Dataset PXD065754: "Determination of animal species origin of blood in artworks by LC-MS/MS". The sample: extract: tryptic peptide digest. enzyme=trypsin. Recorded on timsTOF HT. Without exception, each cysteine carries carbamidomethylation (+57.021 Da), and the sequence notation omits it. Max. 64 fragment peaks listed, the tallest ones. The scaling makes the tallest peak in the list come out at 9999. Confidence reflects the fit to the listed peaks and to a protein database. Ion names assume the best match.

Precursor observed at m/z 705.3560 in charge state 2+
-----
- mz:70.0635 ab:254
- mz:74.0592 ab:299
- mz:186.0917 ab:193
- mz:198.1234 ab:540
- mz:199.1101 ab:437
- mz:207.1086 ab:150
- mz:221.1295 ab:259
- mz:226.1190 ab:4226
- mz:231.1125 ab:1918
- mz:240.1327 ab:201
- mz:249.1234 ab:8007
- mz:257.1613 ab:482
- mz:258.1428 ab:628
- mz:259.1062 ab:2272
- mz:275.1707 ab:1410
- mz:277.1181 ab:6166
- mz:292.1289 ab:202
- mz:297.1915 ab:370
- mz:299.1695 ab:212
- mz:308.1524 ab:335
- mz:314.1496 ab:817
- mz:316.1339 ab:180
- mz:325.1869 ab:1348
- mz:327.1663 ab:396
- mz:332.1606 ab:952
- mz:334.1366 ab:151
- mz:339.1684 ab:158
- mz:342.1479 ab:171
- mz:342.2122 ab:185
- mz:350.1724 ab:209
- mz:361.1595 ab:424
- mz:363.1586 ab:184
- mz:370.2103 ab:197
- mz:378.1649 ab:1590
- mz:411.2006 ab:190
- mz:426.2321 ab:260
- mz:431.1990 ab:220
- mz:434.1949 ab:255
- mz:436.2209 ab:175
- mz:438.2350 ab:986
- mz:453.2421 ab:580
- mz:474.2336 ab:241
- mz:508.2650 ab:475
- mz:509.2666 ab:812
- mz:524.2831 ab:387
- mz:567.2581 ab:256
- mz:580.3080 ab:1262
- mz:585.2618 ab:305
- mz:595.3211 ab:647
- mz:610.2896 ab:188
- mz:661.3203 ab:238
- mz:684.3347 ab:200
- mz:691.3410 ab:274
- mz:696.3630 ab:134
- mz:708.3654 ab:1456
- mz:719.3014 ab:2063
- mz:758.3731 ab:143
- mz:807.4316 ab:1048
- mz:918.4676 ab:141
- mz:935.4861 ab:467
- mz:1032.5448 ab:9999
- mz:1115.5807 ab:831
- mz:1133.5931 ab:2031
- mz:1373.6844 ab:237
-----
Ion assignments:
275.1707,y2 +QK
438.2350,y3 +Y
509.2666,y4 +A
580.3080,y5 +A
708.3654,y6 +Q
807.4316,y7 +V
935.4861,y8 +Q
1032.5448,y9 +P
1133.5931,y10 +T
277.1181,b2 +EF
378.1649,b3 +T
257.1613,y2-H2O
258.1428,y2-NH3
691.3410,y6-NH3
918.4676,y8-NH3
508.2650,y9-NH3^2
1115.5807,y10-H2O
259.1062,b2-H2O
585.2618,b5-H2O
684.3347,b6-H2O
249.1234,a2
350.1724,a3
198.1234,int(PQ-CO)
226.1190,int(PQ)
292.1289,int(YQ)
299.1695,int(VQA)
325.1869,int(PQV)
327.1663,int(TPQ)
370.2103,int(VQAA)
426.2321,int(TPQV)
453.2421,int(PQVQ)
474.2336,int(FTPQ)
524.2831,int(PQVQA)
595.3211,int(PQVQAA)
70.0635,imm. P
74.0592,imm. T
Potential peptides:
1) EFTPQVQAAYQK [0.99]
Formula: C64H96N16O20
Matched intensity: 82%
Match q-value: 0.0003